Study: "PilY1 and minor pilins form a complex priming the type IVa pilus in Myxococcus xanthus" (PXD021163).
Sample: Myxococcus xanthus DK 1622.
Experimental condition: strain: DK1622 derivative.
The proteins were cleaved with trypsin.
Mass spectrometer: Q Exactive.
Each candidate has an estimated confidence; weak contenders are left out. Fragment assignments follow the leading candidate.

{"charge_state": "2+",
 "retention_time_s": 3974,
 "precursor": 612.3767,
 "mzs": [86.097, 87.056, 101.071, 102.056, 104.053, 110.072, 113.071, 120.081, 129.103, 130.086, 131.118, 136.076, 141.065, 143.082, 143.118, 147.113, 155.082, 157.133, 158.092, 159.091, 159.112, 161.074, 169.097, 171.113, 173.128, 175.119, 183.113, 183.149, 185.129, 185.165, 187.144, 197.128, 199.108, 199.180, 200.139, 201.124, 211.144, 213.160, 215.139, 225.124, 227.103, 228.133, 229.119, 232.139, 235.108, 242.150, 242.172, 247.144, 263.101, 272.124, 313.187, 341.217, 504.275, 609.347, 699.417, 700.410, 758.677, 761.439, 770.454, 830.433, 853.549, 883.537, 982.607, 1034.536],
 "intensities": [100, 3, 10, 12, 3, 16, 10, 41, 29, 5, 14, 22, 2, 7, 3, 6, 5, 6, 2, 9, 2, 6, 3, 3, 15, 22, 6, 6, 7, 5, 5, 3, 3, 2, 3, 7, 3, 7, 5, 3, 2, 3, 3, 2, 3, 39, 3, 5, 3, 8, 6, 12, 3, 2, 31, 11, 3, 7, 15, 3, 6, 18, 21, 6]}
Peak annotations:
- 175.119: y1
- 699.417: y6
- 770.454: y7
- 883.537: y8
- 982.607: y9
- 242.150: b2
- 341.217: b3
- 158.092: y1-NH3
- 225.124: b2-NH3
- 157.133: LA-CO internal
- 169.097: AP internal
- 173.128: VT-CO internal
- 183.113: VT-H2O internal
- 183.149: PL-CO internal
- 185.129: LA internal
- 185.165: VL-CO internal
- 200.139: QV-CO internal
- 201.124: VT internal
- 211.144: PL internal
- 213.160: VL internal
- 228.133: QV internal
- 86.097: imm(L/I)
- 87.056: imm(N)
- 101.071: imm(Q)
Matches:
* LQVLAPLVTNR (very high)
Elemental formula: C55H98N16O15 | Theoretical neutral mass: 1222.7398 Da | Mass error: -0.7 ppm | Cleavages seen: 5 of 10 | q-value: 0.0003 | Protein match: UvrABC system protein A (uvrA, Q1D945) | Position in protein: 151-161